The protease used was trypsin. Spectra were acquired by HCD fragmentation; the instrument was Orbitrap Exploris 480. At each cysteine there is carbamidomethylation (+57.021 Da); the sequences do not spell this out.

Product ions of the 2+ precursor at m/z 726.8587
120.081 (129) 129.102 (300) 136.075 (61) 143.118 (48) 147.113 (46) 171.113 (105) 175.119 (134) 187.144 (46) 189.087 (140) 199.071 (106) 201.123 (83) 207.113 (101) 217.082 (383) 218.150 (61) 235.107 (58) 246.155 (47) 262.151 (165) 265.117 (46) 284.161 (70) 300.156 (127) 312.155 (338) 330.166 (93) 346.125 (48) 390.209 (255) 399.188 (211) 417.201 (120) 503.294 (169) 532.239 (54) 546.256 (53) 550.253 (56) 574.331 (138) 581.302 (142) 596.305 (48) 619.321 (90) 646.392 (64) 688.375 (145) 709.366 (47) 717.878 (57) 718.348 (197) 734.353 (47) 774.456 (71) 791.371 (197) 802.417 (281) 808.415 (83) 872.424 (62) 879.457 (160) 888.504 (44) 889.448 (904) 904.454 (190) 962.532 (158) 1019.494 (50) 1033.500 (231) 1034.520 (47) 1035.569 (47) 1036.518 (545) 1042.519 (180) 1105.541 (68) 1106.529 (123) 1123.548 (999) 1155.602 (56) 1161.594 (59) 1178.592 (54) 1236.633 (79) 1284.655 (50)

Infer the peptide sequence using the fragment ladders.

The precursor at m/z 726.8587, charge 2+, has a neutral mass of 1451.703 Da.

y series (read from the C-terminus; start 19.018, water plus a proton):
y1 175.119: +156.101 = R
y2 262.151: +87.032 = S
y3 390.209: +128.058 = Q
y4 503.294: +113.085 = L/I
y5 574.331: +71.037 = A
y6 688.375: +114.044 = N
y7 802.417: +114.042 = N
y8 889.448: +87.031 = S
y9 1036.518: +147.070 = F
y10 1123.548: +87.030 = S
y11 1236.633: +113.085 = L/I
From: last y ion; to: whole peptide (MH+); difference: 216.08 = a gap, perhaps D + T, or E + S

b ladder (N-terminus first), start = proton (1.007):
b2 217.082: +216.075 = a gap, perhaps D + T, or E + S
b3 330.166: +113.084 = L/I
b4 417.201: +87.035 = S

From these steps alone: [216.075]LSFSNNALQSR. Leu and Ile weigh the same, so both are written L.

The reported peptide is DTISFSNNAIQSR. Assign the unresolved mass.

216.075 = DT (calculated 216.075)
Its calculated mass is 1451.700 Da, and the precursor gives 1451.703.

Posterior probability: 99%
Fragment ions: 120.081 (Imm-F); 175.119 (y1); 189.087 (a2); 199.071 (b2-H2O); 201.123 (internal IS); 207.113 (internal SF-CO); 217.082 (b2); 235.107 (internal SF); 262.151 (y2); 312.155 (b3-H2O); 330.166 (b3); 390.209 (y3); 399.188 (b4-H2O); 417.201 (b4); 503.294 (y4); 546.256 (b5-H2O); 574.331 (y5); 688.375 (y6); 718.348 (precursor-NH3 2+); 802.417 (y7); 872.424 (y8-NH3); 889.448 (y8); 1019.494 (y9-NH3); 1036.518 (y9); 1105.541 (y10-H2O); 1106.529 (y10-NH3); 1123.548 (y10); 1236.633 (y11)